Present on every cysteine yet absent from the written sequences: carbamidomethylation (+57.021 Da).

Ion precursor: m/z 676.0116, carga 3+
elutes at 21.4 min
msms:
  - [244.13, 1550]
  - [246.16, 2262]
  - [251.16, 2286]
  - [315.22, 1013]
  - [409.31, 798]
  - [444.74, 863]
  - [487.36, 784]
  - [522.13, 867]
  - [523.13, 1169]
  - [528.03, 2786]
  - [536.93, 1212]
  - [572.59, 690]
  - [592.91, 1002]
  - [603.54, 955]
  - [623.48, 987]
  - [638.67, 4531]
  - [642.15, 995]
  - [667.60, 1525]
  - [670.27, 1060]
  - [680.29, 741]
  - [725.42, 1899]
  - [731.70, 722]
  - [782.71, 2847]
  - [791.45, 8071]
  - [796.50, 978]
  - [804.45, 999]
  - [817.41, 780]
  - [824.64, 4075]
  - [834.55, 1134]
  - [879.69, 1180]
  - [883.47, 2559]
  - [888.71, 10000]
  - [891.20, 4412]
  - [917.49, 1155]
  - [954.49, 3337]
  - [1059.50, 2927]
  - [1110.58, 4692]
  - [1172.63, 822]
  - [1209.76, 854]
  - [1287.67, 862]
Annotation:
246.16: y2
251.16: b2
409.31: b7++
487.36: b9++
536.93: b10++
572.59: b11++
592.91: y18+++
638.67: y19+++
670.27: precursor-H2O+++
680.29: b6
725.42: y7
731.70: y15++
796.50: y8
817.41: b7
824.64: y17++
879.69: y18-H2O++
883.47: y9
888.71: y18++
891.20: b18++
917.49: b19-H2O++
954.49: y10
1110.58: y12
1209.76: y13
First choice: LHKADDHVGVASAGHVADAR
Probability correct: 50%
Close rivals: IHKADDHVGVASAGHVADAR (confidence 50%)
I/L variants: identical fragment masses.
Precursor neutral mass: 2025.013 Da

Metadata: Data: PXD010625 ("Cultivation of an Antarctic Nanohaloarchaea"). Conditions of this sample: run type: fraction series; organism: Candidatus Nanohaloarchaeum antarcticus with Halorubrum lacusprofundi (enrichment co-culture); material: cells (whole cell protein extract); extract: SDS-PAGE gel slice, in-gel trypsin digest; fraction: gel slice below 52 kDa. Protease used: trypsin. These spectra were measured on Orbitrap Fusion Lumos. The fragment scans are low resolution (about ±0.5 m/z).